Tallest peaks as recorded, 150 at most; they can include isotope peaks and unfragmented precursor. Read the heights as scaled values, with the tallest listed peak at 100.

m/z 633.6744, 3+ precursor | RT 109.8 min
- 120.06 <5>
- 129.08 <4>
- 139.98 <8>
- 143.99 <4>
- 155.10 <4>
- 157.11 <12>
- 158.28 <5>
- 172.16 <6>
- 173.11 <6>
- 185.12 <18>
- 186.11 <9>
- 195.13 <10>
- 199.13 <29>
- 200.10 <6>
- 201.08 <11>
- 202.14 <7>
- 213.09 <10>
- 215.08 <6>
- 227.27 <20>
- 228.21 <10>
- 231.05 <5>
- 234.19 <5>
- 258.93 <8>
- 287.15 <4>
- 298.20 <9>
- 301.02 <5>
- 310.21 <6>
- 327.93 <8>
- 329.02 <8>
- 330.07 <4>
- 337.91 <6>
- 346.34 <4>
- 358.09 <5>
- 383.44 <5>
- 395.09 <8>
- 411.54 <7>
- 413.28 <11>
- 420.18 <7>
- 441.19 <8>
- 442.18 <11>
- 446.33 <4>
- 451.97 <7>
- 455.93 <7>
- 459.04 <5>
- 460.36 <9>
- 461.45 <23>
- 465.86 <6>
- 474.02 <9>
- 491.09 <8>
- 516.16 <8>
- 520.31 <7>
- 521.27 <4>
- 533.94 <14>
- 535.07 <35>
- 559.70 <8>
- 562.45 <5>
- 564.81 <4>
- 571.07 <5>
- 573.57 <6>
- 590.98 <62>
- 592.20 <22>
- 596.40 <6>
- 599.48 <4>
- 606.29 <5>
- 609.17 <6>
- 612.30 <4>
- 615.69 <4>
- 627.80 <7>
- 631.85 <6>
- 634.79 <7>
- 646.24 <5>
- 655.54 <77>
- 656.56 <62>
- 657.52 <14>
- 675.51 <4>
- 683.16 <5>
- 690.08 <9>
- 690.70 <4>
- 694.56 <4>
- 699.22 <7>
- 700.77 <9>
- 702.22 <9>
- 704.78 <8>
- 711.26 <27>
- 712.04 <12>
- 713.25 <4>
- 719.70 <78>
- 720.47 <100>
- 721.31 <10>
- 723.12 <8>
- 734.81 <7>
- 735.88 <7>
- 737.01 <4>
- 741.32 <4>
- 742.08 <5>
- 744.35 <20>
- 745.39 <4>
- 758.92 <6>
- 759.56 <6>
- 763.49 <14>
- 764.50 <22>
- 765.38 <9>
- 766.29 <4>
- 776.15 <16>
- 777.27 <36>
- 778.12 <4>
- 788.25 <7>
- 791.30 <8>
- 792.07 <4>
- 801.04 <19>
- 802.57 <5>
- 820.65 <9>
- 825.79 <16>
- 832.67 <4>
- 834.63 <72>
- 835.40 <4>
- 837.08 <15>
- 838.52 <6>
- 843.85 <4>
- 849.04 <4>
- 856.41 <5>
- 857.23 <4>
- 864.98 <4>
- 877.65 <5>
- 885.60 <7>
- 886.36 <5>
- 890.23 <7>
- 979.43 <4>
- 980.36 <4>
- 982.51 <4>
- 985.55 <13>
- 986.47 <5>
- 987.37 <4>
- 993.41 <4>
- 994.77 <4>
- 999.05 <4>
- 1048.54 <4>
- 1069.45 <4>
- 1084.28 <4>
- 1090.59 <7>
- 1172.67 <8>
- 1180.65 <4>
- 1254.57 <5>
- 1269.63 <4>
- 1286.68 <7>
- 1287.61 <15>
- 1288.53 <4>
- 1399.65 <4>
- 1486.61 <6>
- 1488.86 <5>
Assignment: AILNDTKLTDINQLPET - 99%
Mass error: +0.9 ppm
Bonds covered: 7 of 16
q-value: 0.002
Taxon: Homo sapiens
Observed mass: 1898.001 Da
Residues the ladder does not order: A1-I2, D5-Q13
Fragment annotation: y1 120.06, a2 157.11, b2 185.12, b3 298.20, b4-17 395.09, b11-18^2+ 590.98, b13^2+ 720.47, y13^2+ 744.35, b14^2+ 777.27, b15^2+ 825.79

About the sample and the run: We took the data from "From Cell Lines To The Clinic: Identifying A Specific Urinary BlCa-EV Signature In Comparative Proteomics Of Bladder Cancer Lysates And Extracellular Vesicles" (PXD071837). The material is from Homo sapiens. Proteolysis was carried out with trypsin. MS2 spectra: HCD, acquired on Orbitrap Eclipse. MS2 resolution: low (0.5 m/z tolerance).